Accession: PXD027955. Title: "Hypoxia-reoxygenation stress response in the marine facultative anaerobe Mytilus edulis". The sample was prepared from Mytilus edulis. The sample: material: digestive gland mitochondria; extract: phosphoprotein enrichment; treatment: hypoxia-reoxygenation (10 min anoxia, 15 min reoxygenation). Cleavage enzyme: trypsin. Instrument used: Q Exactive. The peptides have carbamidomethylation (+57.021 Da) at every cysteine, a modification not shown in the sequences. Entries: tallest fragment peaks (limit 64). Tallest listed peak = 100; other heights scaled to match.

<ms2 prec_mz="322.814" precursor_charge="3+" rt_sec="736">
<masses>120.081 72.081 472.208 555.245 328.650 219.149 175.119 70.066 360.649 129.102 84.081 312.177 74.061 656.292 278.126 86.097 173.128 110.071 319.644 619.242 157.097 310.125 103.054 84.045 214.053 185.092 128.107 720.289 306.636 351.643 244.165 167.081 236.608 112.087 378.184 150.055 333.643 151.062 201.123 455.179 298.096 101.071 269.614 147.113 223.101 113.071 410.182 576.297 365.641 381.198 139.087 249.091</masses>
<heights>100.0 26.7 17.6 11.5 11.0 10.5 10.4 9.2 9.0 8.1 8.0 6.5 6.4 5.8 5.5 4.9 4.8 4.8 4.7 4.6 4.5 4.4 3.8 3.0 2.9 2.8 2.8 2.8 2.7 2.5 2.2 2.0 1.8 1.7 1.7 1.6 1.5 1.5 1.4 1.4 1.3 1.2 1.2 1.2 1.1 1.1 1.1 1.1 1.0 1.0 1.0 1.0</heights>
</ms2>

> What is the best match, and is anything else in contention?
  FVTM[Oxidation]CHR, probability 99%

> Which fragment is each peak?
- y1, 175.12
- y2, 312.18
- y3, 472.21
- y3^2, 236.61
- y4, 619.24
- y4^2, 310.13
- y5, 720.29
- y5^2, 360.65
- y6^2, 410.18
- y3-NH3, 455.18
- y4-CH4SO, 555.25
- y4-CH4SO^2, 278.13
- y5-CH4SO, 656.29
- y5-CH4SO^2, 328.65
- y5-H2O^2, 351.64
- y6-CH4SO^2, 378.18
- a2, 219.15
- int VT-CO, 173.13
- int VT, 201.12
- int TM[Oxidation], 249.09
- int CH, 298.10
- imm V, 72.08
- imm T, 74.06
- imm H, 110.07
- imm R-NH3, 112.09
- imm F, 120.08

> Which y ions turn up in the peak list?
y1, y2, y3, y4, y5 and y6.

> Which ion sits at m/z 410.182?
The ion y6^2 accounts for m/z 410.182: the last 6 residues (VTMCHR), charge 2+.

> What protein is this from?
Programmed cell death protein 4 (MEDL_41534, A0A8S3T5C1), residues 464 to 470 (not unique: other genes encoding it, 1).

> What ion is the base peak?
m/z 120.081, ion imm F, the immonium ion of phenylalanine.